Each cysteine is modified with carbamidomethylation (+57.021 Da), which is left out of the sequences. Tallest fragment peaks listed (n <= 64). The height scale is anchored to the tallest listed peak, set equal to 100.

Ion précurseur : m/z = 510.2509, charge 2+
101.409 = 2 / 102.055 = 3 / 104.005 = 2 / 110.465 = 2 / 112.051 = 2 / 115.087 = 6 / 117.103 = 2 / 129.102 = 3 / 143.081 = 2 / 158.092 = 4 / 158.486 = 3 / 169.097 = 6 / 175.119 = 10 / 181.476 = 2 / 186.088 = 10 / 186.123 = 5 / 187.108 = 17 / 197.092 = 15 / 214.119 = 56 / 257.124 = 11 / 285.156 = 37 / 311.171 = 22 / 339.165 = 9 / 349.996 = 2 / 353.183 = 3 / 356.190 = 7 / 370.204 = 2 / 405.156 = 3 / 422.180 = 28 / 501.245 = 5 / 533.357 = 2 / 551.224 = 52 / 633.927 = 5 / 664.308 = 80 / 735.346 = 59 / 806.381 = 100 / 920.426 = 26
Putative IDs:
1. VNAALESCR, 0.99
PTMs: only the fixed ones
Elemental formula: C40H70N14O15S
Calculated mass: 1018.4866 Da
Precursor mass error: +0.7 ppm
From protein: Probable phosphoglycerate mutase GpmB (gpmB, P0A7A3)
Location: 129-137
Protein's organism: Escherichia coli
Order not fixed by the main ion series: S7-C8
Fragment assignments:
m/z 102.055: imm. E
m/z 115.087: int AA-CO
m/z 143.081: int AA
m/z 158.092: y1-NH3
m/z 175.119: y1
m/z 186.088: int NA
m/z 186.123: a2
m/z 197.092: b2-NH3
m/z 214.119: b2
m/z 257.124: int NAA
m/z 285.156: b3
m/z 339.165: b4-NH3
m/z 356.190: b4
m/z 405.156: y3-NH3
m/z 422.180: y3
m/z 501.245: precursor-H2O²⁺
m/z 551.224: y4
m/z 664.308: y5
m/z 735.346: y6
m/z 806.381: y7
m/z 920.426: y8

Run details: This one is from Escherichia coli. Sample conditions: strain: chi1488 (minicell-producing); material: minicells (cell poles); extract: anti-GFP pull-down of MS2-GFP-bound RNA, on-bead tryptic digest. For digestion, trypsin was used. The instrument was Q Exactive Plus. Charge deconvolution was applied to those fragments whose charge was readable.